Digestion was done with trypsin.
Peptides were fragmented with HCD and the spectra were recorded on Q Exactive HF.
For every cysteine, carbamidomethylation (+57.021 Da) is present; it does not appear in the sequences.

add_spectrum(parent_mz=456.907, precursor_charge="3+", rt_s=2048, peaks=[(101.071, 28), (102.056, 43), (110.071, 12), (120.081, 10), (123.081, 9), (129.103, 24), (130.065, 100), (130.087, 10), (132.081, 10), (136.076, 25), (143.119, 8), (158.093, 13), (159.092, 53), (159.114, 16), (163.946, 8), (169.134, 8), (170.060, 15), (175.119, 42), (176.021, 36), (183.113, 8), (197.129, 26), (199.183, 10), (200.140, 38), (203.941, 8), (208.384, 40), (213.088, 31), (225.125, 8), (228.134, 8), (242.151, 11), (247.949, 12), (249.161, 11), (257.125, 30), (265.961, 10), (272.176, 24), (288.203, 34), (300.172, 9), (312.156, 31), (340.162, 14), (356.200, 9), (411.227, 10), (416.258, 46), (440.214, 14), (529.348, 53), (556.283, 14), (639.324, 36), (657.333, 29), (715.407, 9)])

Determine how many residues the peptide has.
It has 12 residues.

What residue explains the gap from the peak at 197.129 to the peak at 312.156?
A residue mass of 115.027, that of aspartate (D), matches the observed gap of 115.027.

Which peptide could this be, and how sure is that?
1. VPDVQDGELQLR | secure

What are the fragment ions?
y1 at 175.119, y2 at 288.203, y3 at 416.258, y4 at 529.348, y6 at 715.407, b2 at 197.129, b3 at 312.156, b4 at 411.227, y1-NH3 at 158.093, a2 at 169.134, int(PDVQ) at 440.214, immonium Q at 101.071, immonium E at 102.056

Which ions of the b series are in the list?
b2, b3 and b4.

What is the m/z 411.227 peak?
m/z 411.227 is b4: the first 4 residues (VPDV), charge 1+.

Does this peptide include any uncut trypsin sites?
No site was missed.

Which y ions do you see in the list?
y1, y2, y3, y4 and y6.